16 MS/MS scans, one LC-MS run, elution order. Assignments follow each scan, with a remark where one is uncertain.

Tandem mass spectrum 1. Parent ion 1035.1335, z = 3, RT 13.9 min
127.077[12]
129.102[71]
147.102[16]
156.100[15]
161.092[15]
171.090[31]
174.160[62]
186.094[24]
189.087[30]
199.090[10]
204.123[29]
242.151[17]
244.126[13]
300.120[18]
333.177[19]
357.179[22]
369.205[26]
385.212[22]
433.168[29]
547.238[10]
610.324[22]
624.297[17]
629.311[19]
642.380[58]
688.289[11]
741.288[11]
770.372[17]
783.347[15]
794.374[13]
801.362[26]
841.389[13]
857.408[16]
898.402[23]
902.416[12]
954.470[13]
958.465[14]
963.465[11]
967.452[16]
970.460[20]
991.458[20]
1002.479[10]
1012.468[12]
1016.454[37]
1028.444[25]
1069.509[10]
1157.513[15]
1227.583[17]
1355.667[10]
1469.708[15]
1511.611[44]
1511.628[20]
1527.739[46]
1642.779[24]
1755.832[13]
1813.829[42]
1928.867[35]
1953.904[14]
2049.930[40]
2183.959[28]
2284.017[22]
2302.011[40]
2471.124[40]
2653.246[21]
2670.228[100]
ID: TSEDPTGLTQGSNGNN[+0.9840]GDNNQDNKPIVEGK picked at isotope +2
Assignment confidence: 85%
Monoisotopic mass: 3100.3817 Da
Backbone bonds with an ion: 10 of 29
Marked peaks: y1-H2O at 129.102, a2 at 161.092, b2 at 189.087, b3-H2O at 300.120, y3 at 333.177, y6 at 642.380, b7 at 688.289, b8-H2O at 783.347, b8 at 801.362, y17-H2O^2+ at 898.402, b9 at 902.416, b10-H2O at 1012.468, b12-NH3 at 1157.513, y14 at 1527.739, y15 at 1642.779, y17 at 1813.829, y22-NH3 at 2284.017, y24 at 2471.124

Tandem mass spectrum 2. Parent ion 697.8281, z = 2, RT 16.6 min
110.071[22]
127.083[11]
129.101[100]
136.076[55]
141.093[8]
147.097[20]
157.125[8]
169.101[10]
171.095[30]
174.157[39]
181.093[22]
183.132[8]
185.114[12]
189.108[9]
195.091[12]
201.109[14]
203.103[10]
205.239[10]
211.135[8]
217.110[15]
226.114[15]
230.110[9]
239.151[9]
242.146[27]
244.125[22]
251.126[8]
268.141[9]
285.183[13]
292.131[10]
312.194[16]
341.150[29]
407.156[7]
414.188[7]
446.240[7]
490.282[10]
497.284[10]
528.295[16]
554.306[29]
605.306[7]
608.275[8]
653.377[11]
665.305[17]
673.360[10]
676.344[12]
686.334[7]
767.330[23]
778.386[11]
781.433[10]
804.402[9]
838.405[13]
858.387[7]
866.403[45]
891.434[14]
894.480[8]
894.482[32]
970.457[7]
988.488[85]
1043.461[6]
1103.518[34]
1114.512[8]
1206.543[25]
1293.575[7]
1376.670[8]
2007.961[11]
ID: YQDPSQADAIMR
Assignment confidence: 90%
Monoisotopic mass: 1393.6296 Da
Mass error: +8.6 ppm
Backbone bonds with an ion: 7 of 11
Marked peaks: immonium Y at 136.076, b2 at 292.131, b3 at 407.156, y4 at 490.282, y5 at 605.306, y6 at 676.344, y7 at 804.402, y8 at 891.434, y9 at 988.488, y10 at 1103.518

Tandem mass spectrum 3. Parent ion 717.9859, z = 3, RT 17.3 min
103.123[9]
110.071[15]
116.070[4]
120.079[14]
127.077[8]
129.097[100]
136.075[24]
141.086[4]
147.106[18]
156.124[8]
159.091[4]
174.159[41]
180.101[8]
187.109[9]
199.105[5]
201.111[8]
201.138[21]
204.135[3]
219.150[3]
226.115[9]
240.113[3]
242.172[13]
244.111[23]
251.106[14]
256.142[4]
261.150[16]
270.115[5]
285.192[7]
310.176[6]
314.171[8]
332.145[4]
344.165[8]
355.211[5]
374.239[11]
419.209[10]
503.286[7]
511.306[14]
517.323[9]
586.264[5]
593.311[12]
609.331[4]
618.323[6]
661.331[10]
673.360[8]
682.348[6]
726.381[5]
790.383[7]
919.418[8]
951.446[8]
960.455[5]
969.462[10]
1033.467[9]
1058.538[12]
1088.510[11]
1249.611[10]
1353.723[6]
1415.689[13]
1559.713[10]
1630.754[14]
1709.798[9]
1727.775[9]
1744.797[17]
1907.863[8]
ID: GADYNADDLQHDDKPWYK picked at isotope +1
Assignment confidence: 90%
Monoisotopic mass: 2149.9341 Da
Backbone bonds with an ion: 8 of 17
Marked peaks: immonium H at 110.071, immonium Y at 136.075, immonium W at 159.091, y2 at 310.176, y4 at 593.311, y7 at 951.446, y8 at 1088.510, y12 at 1559.713, y13 at 1630.754, y14-NH3 at 1727.775, y14 at 1744.797, y15 at 1907.863

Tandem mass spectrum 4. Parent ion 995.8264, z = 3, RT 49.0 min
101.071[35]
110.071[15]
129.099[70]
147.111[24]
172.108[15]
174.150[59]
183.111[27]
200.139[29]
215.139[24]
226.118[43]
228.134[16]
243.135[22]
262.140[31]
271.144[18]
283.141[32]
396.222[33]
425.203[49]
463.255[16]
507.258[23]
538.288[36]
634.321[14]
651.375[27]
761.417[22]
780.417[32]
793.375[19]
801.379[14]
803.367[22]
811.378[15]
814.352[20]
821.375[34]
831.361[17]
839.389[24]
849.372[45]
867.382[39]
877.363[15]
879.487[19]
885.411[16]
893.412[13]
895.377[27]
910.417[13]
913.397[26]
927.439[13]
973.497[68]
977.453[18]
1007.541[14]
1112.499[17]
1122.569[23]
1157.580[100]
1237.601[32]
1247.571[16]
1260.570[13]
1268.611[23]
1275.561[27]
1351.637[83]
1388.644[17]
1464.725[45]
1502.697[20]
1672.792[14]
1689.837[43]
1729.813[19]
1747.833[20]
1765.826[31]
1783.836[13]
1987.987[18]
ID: IEADFIGHNN[+0.9840]YINVVQPSPDGSLAASAGK
Assignment confidence: 45%
Runners-up: IEADFIGHN[+0.9840]NYINVVQPSPDGSLAASAGK (confidence 40%)
The site of the modification is ambiguous.
Marked peaks for the leading candidate: immonium Q at 101.071, immonium H at 110.071, y1 at 147.111, a2 at 215.139, b2 at 243.135, y14-H2O^2+ at 634.321, y9 at 761.417, b14^2+ at 801.379, y11 at 973.497, b10 at 1112.499, y13 at 1157.580, a11 at 1247.571, y14-NH3 at 1268.611, b11 at 1275.561, b12 at 1388.644, b13 at 1502.697

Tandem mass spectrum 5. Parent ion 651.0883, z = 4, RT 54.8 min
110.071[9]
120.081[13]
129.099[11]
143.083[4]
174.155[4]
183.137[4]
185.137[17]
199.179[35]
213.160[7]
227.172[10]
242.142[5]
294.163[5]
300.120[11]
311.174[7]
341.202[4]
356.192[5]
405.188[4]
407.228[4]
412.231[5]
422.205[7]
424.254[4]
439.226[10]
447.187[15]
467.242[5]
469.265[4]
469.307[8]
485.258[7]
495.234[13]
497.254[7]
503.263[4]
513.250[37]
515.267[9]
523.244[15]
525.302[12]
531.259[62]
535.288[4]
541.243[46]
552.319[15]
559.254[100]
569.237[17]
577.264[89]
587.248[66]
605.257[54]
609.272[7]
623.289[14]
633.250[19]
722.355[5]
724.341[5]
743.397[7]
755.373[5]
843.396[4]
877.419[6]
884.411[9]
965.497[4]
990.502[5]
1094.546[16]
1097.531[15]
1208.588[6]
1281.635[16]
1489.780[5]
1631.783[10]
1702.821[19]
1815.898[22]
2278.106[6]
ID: LIPSDFILAAQSHNPIEDN[+0.9840]LHQK
Assignment confidence: 85%
Monoisotopic mass: 2600.3235 Da
Mass error: +0.2 ppm
Backbone bonds with an ion: 10 of 22
Marked peaks: immonium H at 110.071, immonium F at 120.081, a2 at 199.179, b2 at 227.172, y3 at 412.231, y6 at 755.373, y15-NH3^2+ at 843.396, y7 at 884.411, y9 at 1094.546, y10 at 1208.588, b14-H2O at 1489.780, y14 at 1631.783, y15 at 1702.821, y16 at 1815.898, y20 at 2278.106

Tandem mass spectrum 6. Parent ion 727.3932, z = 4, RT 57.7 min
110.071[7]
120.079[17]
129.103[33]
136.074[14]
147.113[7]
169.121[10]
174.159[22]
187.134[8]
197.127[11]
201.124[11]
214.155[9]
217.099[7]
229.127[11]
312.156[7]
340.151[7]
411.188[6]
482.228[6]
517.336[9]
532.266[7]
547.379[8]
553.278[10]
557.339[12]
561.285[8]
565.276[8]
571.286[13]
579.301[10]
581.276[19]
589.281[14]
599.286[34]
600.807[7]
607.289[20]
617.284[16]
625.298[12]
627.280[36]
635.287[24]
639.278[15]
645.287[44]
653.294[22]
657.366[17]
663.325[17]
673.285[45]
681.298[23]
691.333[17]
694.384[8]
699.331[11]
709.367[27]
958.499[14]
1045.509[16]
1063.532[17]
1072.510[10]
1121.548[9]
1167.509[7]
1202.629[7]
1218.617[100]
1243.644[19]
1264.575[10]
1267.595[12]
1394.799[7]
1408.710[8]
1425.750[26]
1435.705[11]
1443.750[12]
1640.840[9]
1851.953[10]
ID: QLDAALAQHDVVISLIPYTYHPDVVK picked at isotope +1
Assignment confidence: 90%
Monoisotopic mass: 2904.5385 Da
Backbone bonds with an ion: 7 of 25
Marked peaks: immonium H at 110.071, y1-H2O at 129.103, immonium Y at 136.074, y1 at 147.113, a2 at 214.155, int. PDV at 312.156, b3-NH3 at 340.151, b4-NH3 at 411.188, b5-NH3 at 482.228, b10^2+ at 532.266, y5 at 557.339, y9^2+ at 561.285, y10-H2O^2+ at 600.807, y6 at 694.384, y8 at 958.499, b10-H2O at 1045.509, b10 at 1063.532, y9 at 1121.548, y10 at 1218.617, b12-H2O at 1243.644, b14-H2O at 1443.750

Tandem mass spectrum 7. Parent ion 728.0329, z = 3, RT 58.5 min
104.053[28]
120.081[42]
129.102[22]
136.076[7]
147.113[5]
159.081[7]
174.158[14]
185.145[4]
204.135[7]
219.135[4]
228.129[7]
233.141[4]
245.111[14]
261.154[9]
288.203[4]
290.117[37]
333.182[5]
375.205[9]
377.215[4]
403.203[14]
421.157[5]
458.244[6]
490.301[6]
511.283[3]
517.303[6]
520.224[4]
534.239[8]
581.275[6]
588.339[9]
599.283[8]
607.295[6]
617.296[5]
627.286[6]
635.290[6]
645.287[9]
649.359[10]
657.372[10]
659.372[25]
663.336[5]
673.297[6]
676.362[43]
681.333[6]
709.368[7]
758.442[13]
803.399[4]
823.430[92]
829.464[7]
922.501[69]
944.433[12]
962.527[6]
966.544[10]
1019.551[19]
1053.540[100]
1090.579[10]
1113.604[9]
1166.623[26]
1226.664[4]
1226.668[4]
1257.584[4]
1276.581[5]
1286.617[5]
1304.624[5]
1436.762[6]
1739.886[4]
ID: IKDTN[+0.9840]GAGDAFAGGFVAALAEGK picked at isotope +1
Assignment confidence: 90%
Monoisotopic mass: 2180.0750 Da
Backbone bonds with an ion: 12 of 22
Marked peaks: immonium F at 120.081, y1-H2O at 129.102, y1 at 147.113, y2 at 204.135, y3 at 333.182, y5 at 517.303, y6 at 588.339, y7 at 659.372, y8 at 758.442, b10 at 944.433, y10 at 962.527, y11 at 1019.551, y12 at 1090.579, b14 at 1276.581

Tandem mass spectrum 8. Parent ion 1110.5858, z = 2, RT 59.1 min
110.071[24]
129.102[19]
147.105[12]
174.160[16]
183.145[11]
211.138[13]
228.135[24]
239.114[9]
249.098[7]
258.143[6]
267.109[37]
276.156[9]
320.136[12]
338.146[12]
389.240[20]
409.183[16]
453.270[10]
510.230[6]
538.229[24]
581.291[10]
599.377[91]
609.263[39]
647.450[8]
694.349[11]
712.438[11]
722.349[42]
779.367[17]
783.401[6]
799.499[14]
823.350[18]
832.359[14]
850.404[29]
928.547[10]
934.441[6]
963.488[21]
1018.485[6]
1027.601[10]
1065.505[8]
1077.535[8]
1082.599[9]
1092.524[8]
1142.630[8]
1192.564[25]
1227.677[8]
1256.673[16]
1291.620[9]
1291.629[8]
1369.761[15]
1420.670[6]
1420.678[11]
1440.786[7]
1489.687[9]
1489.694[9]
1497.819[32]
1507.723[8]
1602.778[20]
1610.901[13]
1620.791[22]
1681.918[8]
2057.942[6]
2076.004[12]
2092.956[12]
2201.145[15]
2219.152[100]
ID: HEAAEALGALNDVESLPILEK picked at isotope +1
Assignment confidence: 99%
Monoisotopic mass: 2218.1481 Da
Backbone bonds with an ion: 16 of 20
Marked peaks: immonium H at 110.071, y1-H2O at 129.102, int. LN at 228.135, a2 at 239.114, b2-H2O at 249.098, y2-H2O at 258.143, b2 at 267.109, y2 at 276.156, b3-H2O at 320.136, b3 at 338.146, y3 at 389.240, b4 at 409.183, int. PILE at 453.270, a5 at 510.230, b5 at 538.229, y5 at 599.377, b6 at 609.263, a7 at 694.349, b7 at 722.349, b8 at 779.367, y7 at 799.499, b9 at 850.404, b10 at 963.488, y9 at 1027.601, b11 at 1077.535, y10 at 1142.630, b12 at 1192.564, y11 at 1256.673, b13 at 1291.629, y12 at 1369.761, b14 at 1420.670, y13 at 1440.786, b15-H2O at 1489.694, y14 at 1497.819, b16-H2O at 1602.778, y15 at 1610.901, b16 at 1620.791, prec at 2219.152

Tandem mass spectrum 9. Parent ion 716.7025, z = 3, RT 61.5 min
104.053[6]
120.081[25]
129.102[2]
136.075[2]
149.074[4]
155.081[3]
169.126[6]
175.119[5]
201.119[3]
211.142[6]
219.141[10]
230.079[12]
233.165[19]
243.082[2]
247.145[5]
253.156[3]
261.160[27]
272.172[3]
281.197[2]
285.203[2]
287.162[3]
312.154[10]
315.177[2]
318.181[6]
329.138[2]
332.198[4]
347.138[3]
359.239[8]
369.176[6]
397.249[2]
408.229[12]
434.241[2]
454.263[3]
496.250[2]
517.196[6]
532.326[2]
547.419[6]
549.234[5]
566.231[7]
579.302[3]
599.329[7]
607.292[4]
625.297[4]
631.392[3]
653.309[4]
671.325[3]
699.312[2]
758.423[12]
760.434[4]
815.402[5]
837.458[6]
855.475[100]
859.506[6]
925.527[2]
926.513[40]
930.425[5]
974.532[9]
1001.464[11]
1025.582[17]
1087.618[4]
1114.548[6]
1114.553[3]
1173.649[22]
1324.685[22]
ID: DGGLGPVDIPLIADTN[+0.9840]HSLSR
Assignment confidence: 85%
Monoisotopic mass: 2147.0859 Da
Mass error: -0.1 ppm
Backbone bonds with an ion: 8 of 20
Marked peaks: y1 at 175.119, b3 at 230.079, y5 at 599.329, y7 at 815.402, y8 at 930.425, y9 at 1001.464, y10 at 1114.548, y12 at 1324.685

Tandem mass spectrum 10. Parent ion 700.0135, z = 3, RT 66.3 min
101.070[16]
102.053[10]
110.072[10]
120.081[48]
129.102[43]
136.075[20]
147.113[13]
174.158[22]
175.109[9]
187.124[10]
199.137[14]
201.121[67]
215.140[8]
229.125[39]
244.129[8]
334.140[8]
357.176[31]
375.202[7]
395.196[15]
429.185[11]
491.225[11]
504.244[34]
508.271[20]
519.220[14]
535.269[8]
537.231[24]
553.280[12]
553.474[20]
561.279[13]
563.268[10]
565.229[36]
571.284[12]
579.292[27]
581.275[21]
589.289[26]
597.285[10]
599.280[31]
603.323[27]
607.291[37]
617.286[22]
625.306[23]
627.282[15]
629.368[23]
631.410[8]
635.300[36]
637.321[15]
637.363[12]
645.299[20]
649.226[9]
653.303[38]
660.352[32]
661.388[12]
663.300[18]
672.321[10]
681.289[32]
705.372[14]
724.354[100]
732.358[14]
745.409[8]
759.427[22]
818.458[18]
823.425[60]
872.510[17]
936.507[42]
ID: DIQFVEDN[+0.9840]SLLVSEIM[+15.9949]TK
Assignment confidence: 80%
Runners-up: DIQFVEDNSLLVSEIM[+15.9949]TK picked at isotope +1 (confidence 5%)
A deamidated peptide is hard to tell from a heavier isotope of the unmodified one.
Marked peaks for the leading candidate: immonium Q at 101.070, immonium F at 120.081, y1-H2O at 129.102, y1 at 147.113, a2 at 201.121, b3 at 357.176, int. QFV at 375.202, y3 at 395.196, b4 at 504.244, y5 at 637.321, y6-CH4SO at 660.352, y6 at 724.354, b6 at 732.358, y7-CH4SO at 759.427, y7 at 823.425, y8-CH4SO at 872.510, y8 at 936.507

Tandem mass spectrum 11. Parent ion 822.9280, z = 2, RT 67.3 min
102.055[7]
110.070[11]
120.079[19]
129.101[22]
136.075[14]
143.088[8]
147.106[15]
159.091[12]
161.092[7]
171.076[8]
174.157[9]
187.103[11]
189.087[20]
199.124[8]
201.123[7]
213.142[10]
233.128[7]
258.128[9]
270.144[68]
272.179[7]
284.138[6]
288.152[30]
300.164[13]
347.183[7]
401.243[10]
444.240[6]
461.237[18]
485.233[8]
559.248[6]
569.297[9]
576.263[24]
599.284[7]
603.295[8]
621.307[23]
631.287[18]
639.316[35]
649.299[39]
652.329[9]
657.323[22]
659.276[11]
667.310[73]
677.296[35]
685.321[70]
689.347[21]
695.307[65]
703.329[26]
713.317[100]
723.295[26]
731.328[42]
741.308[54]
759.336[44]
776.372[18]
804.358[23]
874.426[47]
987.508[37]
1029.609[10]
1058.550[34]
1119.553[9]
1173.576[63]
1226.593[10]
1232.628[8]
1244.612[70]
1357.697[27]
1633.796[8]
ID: TSVLADALNAIN[+0.9840]NAEK
Assignment confidence: 98%
Monoisotopic mass: 1643.8366 Da
Mass error: +2.9 ppm
Backbone bonds with an ion: 10 of 15
Marked peaks: immonium E at 102.055, y1-H2O at 129.101, a2 at 161.092, b2-H2O at 171.076, b2 at 189.087, b3-H2O at 270.144, b3 at 288.152, b4 at 401.243, y4 at 461.237, b6-H2O at 569.297, y5 at 576.263, y6 at 689.347, y8 at 874.426, y9 at 987.508, y10 at 1058.550, y11 at 1173.576, y12-H2O at 1226.593, y12 at 1244.612, y13 at 1357.697

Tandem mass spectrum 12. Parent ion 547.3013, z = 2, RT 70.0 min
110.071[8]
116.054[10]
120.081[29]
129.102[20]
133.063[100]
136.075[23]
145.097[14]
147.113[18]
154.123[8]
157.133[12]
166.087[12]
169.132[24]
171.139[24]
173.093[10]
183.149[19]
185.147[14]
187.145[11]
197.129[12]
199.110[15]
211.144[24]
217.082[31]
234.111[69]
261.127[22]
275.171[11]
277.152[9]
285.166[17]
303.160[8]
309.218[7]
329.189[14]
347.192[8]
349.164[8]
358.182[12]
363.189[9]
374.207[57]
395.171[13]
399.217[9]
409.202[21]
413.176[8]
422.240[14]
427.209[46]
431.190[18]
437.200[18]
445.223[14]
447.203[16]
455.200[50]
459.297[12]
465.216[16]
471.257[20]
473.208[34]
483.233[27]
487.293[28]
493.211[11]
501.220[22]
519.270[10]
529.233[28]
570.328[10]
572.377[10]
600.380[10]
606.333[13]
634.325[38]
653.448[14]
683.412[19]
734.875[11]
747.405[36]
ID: M[+15.9949]LPLYLLTN
Assignment confidence: 98%
Monoisotopic mass: 1092.5889 Da
Mass error: -0.8 ppm
Backbone bonds with an ion: 7 of 8
Marked peaks: y1 at 133.063, immonium Y at 136.075, b2-CH4SO at 197.129, y2-NH3 at 217.082, y2 at 234.111, b2 at 261.127, y3 at 347.192, b3 at 358.182, int. PLY at 374.207, b4 at 471.257, int. LPLY at 487.293, b5-CH4SO at 570.328, int. PLYLL at 600.380, a5 at 606.333, b5 at 634.325, b6-CH4SO at 683.412, b6 at 747.405

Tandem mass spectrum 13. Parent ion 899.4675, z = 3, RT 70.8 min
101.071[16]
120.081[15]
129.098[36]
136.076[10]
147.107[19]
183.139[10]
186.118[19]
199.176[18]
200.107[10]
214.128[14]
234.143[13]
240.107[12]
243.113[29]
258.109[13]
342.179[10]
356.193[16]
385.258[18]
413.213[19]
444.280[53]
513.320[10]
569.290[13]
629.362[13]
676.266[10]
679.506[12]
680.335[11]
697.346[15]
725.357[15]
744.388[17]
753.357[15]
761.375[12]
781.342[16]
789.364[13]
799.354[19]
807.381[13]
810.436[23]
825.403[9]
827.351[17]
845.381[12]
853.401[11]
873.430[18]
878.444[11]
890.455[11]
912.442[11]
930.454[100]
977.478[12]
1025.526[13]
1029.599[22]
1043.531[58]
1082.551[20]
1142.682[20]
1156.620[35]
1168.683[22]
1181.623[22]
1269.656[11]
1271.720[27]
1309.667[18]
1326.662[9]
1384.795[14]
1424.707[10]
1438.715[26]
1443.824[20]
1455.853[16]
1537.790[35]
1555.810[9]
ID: KDPVEQISEGVEQVILGEDGQPLSK picked at isotope +2
Assignment confidence: 90%
Monoisotopic mass: 2693.3760 Da
Backbone bonds with an ion: 11 of 24
Marked peaks: immonium Q at 101.071, y4-NH3^2+ at 214.128, y2 at 234.143, y4 at 444.280, b5 at 569.290, y6 at 629.362, b6 at 697.346, y7 at 744.388, b14-NH3^2+ at 761.375, b7 at 810.436, y8 at 873.430, y17-H2O^2+ at 890.455, y9-H2O at 912.442, y9 at 930.454, y10-H2O at 1025.526, y10 at 1043.531, y11 at 1156.620

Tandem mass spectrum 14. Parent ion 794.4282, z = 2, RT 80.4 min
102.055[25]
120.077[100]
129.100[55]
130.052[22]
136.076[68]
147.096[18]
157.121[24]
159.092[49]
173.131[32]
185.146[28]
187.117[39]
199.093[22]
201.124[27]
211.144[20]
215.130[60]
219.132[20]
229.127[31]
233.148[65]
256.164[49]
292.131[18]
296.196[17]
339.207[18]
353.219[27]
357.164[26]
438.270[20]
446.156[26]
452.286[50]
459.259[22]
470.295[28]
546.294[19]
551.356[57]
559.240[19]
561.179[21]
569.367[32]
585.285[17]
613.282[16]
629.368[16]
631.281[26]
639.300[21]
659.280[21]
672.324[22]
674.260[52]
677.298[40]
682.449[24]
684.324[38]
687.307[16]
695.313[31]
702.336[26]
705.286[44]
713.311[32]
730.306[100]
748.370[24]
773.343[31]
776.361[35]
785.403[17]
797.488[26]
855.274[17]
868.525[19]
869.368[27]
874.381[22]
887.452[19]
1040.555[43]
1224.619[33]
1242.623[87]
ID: VGVLTVLDAGDSDILT
Assignment confidence: 99%
Monoisotopic mass: 1586.8403 Da
Mass error: +1.0 ppm
Backbone bonds with an ion: 9 of 15
Marked peaks: y1-H2O at 102.055, a2 at 129.100, y2 at 233.148, b3 at 256.164, b5-H2O at 452.286, b5 at 470.295, b6-H2O at 551.356, b6 at 569.367, b7 at 682.449, y7-H2O at 702.336, b8 at 797.488, b9 at 868.525, b11 at 1040.555, b13-H2O at 1224.619, b13 at 1242.623

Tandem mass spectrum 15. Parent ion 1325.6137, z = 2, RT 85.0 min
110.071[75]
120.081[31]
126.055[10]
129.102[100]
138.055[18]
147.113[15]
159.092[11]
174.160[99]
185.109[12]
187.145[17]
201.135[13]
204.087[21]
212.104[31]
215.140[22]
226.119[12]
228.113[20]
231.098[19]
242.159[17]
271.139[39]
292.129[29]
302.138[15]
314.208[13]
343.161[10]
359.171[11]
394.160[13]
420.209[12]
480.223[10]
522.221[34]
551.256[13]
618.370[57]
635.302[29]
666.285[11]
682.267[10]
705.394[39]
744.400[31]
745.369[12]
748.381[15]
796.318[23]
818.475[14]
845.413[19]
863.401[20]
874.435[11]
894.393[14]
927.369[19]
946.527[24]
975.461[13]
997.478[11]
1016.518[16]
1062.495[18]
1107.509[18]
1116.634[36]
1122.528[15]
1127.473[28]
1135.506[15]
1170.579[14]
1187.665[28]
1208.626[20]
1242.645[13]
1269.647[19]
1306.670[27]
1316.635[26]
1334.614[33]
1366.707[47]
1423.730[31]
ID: TEYQLLDIDDGFLSLMNM[+15.9949]DGDTK
Assignment confidence: 90%
Monoisotopic mass: 2649.1826 Da
Mass error: +11.4 ppm
Backbone bonds with an ion: 12 of 22
Marked peaks: immonium F at 120.081, y1-H2O at 129.102, y1 at 147.113, b2 at 231.098, b3 at 394.160, y4 at 420.209, b4 at 522.221, b5 at 635.302, y6 at 682.267, b6 at 748.381, y7 at 796.318, b7-H2O at 845.413, b7 at 863.401, y16^2+ at 894.393, y8 at 927.369, y10 at 1127.473

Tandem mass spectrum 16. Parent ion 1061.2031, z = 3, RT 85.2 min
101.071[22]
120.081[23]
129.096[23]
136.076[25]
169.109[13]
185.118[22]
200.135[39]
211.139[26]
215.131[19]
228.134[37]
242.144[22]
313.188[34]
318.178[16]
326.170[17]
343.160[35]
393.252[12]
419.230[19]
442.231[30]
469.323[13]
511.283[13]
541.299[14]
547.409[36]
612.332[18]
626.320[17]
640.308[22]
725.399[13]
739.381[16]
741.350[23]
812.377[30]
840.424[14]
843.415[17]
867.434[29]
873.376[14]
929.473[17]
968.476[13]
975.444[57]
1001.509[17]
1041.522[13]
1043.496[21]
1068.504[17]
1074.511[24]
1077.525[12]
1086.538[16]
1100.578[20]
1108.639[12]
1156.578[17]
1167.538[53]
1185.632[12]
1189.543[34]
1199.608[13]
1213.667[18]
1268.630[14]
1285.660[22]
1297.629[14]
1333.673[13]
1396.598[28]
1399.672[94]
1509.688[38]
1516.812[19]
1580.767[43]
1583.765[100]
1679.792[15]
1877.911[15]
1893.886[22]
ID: FLDHLDFLVIPVFNPDGYVYTWTHDR picked at isotope +2
Assignment confidence: 70%
Marked peaks: immonium F at 120.081, immonium Y at 136.076, b5 at 626.320, y10-H2O^2+ at 640.308, b6 at 741.350, y13^2+ at 812.377, y16-NH3^2+ at 975.444, b8 at 1001.509, y8 at 1077.525, b9 at 1100.578, b10 at 1213.667, y21-H2O^2+ at 1268.630, y12 at 1509.688

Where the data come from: Digestion was done with trypsin.